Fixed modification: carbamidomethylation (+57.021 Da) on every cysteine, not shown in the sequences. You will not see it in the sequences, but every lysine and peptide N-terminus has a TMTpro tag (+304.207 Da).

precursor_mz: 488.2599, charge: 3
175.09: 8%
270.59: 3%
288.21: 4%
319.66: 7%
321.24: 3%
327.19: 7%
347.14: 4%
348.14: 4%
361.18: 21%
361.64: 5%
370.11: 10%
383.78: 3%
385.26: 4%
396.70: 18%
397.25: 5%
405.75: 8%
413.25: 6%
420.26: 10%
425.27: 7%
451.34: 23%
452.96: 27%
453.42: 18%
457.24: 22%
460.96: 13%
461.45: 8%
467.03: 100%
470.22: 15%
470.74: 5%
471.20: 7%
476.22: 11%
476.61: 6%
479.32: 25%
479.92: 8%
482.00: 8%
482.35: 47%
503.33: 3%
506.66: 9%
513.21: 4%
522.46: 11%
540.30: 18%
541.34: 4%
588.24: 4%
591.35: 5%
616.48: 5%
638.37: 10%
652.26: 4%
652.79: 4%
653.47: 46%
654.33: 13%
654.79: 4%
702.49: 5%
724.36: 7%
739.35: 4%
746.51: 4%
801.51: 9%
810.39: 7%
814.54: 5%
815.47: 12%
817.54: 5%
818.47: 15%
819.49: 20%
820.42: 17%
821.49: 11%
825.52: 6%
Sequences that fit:
#1 DAM(ox)TAIDHLR, 0.99
Molecular formula: C55[13C]7H104N16[15N]2O20S
Precursor mass error: +0.6 ppm
Explained intensity: 34%
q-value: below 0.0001
Protein: ATPase involved in DNA repair (KY5_1296, A0A291Q4B5)
Location: 69-78
Precursor neutral mass: 1461.758 Da
Peak assignments: y1+ 175.09, y2+ 288.21, y3+ 425.27, y4+ 540.30, y5+ 653.47, y5++ 327.19, y6+ 724.36, y7+ 825.52, y7++ 413.25, y9++ 522.46, b1+ 420.26, b3+ 638.37, b4+ 739.35, b5+ 810.39, b5++ 405.75, b5-H2O++ 396.70, b6-H2O++ 453.42, precursor-H2O+++ 482.35, y4+ isotope 541.34, y5+ isotope 654.33

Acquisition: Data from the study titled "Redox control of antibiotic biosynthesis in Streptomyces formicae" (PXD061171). The sample analysed here came from Streptomyces formicae. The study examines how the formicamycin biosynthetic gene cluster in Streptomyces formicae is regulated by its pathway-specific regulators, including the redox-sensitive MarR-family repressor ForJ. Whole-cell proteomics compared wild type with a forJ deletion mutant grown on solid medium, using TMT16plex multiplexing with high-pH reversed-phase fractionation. The sample: material: whole-cell biomass; medium: SFM agar; time: 5 days growth. The protease used was trypsin. Note that the data were acquired on Orbitrap Eclipse with CID fragmentation. Fragment m/z values are accurate only to about 0.5.